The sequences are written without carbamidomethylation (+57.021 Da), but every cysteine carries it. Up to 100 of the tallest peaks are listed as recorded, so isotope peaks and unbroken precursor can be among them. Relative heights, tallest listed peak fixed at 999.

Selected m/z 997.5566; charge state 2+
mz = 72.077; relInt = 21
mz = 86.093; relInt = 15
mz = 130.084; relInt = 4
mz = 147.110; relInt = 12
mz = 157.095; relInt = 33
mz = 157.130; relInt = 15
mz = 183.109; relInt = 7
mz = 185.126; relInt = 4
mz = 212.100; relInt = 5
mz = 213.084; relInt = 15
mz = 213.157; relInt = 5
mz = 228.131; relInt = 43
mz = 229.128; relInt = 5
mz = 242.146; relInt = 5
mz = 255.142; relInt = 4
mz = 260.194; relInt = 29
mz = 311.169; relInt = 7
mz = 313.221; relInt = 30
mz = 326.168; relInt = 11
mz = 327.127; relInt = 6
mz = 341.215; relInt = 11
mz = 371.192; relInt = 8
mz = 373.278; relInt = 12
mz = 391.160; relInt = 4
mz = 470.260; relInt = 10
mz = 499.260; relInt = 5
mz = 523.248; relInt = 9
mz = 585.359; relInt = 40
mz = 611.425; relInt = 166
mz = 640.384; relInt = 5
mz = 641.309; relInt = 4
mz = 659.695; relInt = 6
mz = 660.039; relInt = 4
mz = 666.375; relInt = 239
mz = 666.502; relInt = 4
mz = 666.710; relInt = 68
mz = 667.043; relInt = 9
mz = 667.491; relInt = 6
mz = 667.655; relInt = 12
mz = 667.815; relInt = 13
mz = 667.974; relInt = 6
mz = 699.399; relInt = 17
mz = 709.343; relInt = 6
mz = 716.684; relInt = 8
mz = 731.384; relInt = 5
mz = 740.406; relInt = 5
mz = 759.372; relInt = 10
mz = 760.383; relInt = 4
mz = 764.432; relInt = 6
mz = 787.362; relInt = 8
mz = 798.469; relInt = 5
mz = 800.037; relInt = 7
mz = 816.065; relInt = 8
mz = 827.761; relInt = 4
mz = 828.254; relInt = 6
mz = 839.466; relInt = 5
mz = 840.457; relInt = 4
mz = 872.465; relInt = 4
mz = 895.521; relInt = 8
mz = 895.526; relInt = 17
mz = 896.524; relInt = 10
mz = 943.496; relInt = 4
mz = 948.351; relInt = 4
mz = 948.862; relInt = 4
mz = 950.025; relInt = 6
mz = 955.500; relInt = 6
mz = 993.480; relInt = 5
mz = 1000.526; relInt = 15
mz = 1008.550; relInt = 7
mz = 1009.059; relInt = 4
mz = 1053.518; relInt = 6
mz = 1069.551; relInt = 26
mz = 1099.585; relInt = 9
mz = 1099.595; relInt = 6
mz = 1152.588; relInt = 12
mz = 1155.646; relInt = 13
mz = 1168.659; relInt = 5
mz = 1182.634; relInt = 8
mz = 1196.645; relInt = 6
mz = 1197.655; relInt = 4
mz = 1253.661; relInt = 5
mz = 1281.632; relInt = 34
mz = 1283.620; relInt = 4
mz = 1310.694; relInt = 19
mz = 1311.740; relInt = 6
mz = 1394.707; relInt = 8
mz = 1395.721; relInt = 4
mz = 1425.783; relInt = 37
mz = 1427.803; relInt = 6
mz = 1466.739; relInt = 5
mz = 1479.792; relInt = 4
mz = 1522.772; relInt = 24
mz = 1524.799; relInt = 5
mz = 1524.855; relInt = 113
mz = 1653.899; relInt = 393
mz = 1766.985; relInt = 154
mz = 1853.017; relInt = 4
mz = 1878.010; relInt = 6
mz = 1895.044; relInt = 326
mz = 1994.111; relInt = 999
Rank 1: VGAIEVNRPYPVNPDILK
Confidence: almost certain, 99%
PTMs: none | Chemical formula: C91H148N24O26 | Calculated monoisotopic mass: 1993.0997 Da | Precursor error: -0.5 ppm | Share of listed intensity explained: 71% | Cleavages seen: 15 of 17 | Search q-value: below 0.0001 | Measured neutral mass: 1993.099 Da | Order not fixed by the main ion series: P9-Y10, P14-D15
Annotated peaks:
147.110 → y1
260.194 → y2
373.278 → y3
585.359 → y5
699.399 → y6
798.469 → y7
895.526 → y8
1155.646 → y10
1311.740 → y11
1425.783 → y12
1524.855 → y13
1653.899 → y14
1766.985 → y15
1895.044 → y17
157.095 → b2
228.131 → b3
341.215 → b4
470.260 → b5
839.466 → b8
1099.585 → b10
1196.645 → b11
130.084 → y1-NH3
1878.010 → y17-NH3
313.221 → a4
1994.111 → precursor
185.126 → int AI
311.169 → int PVN
326.168 → int PDI
327.127 → int NPD
371.192 → int GAIE
499.260 → int EVNR
523.248 → int PVNPD
896.524 → y8 M+1
1197.655 → b11 M+1

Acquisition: The sample is from Cuniculiplasma divulgatum. The sample was digested using trypsin.